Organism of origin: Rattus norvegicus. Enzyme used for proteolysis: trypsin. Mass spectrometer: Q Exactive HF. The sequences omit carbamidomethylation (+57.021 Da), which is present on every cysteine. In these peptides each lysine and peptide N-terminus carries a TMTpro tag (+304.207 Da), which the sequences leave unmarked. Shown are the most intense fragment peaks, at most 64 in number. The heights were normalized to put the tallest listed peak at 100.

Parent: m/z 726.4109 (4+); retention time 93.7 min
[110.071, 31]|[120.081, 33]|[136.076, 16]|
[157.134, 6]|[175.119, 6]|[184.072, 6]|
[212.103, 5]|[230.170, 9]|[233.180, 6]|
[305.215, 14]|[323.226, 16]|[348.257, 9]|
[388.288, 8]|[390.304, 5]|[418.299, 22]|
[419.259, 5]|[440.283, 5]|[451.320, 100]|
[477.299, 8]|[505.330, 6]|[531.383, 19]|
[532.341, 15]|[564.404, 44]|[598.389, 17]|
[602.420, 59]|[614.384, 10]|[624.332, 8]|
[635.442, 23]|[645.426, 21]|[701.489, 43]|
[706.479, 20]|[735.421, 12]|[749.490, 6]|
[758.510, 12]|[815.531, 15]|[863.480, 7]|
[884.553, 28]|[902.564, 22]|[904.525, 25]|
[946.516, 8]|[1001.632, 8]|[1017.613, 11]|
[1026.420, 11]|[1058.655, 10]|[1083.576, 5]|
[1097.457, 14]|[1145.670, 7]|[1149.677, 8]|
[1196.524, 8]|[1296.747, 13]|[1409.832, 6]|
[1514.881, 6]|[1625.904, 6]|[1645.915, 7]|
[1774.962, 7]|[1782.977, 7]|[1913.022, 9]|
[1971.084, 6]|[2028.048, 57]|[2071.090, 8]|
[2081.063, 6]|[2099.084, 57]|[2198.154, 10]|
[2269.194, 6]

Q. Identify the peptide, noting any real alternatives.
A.
- ILAVNSVGLEDVMHEDAVAALK (confidence 0.99)

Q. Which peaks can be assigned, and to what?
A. 110.071 (immonium H), 305.215 (tag ion), 390.304 (a1), 418.299 (b1), 451.320 (y1), 531.383 (b2), 564.404 (y2), 602.420 (b3), 635.442 (y3), 701.489 (b4), 706.479 (y4), 815.531 (b5), 884.553 (b6-H2O), 902.564 (b6), 1001.632 (b7), 1058.655 (b8), 1514.881 (b12), 1645.915 (b13), 1782.977 (b14), 2081.063 (b17-NH3)

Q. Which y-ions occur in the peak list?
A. y1, y2, y3 and y4.